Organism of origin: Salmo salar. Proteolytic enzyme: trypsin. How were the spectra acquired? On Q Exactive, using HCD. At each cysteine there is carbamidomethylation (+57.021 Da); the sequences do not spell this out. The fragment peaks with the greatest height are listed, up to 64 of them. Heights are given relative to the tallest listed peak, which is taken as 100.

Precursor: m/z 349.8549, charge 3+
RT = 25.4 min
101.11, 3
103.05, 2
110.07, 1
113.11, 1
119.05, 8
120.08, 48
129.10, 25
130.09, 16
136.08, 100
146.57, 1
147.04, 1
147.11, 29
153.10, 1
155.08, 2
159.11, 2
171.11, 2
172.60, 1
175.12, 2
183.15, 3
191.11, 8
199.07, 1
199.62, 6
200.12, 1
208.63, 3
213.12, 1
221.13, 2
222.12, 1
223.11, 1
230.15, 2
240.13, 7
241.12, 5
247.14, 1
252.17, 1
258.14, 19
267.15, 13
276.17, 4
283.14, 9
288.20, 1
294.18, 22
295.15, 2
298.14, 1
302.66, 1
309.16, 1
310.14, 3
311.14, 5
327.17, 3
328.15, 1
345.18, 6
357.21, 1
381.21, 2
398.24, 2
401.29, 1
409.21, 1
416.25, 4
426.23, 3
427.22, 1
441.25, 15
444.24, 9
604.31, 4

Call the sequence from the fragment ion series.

At charge 3+, a precursor m/z of 349.8549 gives a neutral mass of 1046.543 Da.

y series, C-terminal end first, starting from the mass of water plus a proton (19.018):
y1 147.11: +128.09 = K
y2 294.18: +147.07 = F
y3 441.25: +147.07 = F
y4 604.31: +163.06 = Y
MH+ exceeds the last y ion by 443.24, corresponding to an unresolved gap

Series: b; read from: N-terminus; start: a proton (1.007):
b2 258.14: +257.13 = tentatively A + W, or E + K, or R + T, order unknown
b3 345.18: +87.04 = S
b4 444.24: +99.06 = V

What the steps support is [257.13 Da]SVYFFK; they leave the rest open.

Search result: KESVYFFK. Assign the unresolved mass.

The gap of 257.13 is KE, calculated 257.138.
The whole peptide comes to 1046.544 Da, against 1046.543 measured.

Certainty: 99%
Fragment annotation: 101.11 [a1] | 120.08 [immonium F] | 129.10 [y1-H2O] | 130.09 [y1-NH3] | 136.08 [immonium Y] | 147.11 [y1] | 221.13 [y3²⁺] | 230.15 [a2] | 240.13 [b2-H2O] | 241.12 [b2-NH3] | 258.14 [b2] | 276.17 [y2-H2O] | 283.14 [int YF-CO] | 294.18 [y2] | 295.15 [b5-H2O²⁺] | 302.66 [y4²⁺] | 311.14 [int YF] | 327.17 [b3-H2O] | 328.15 [b3-NH3] | 345.18 [b3] | 416.25 [a4] | 426.23 [b4-H2O] | 427.22 [b4-NH3] | 441.25 [y3] | 444.24 [b4] | 604.31 [y4]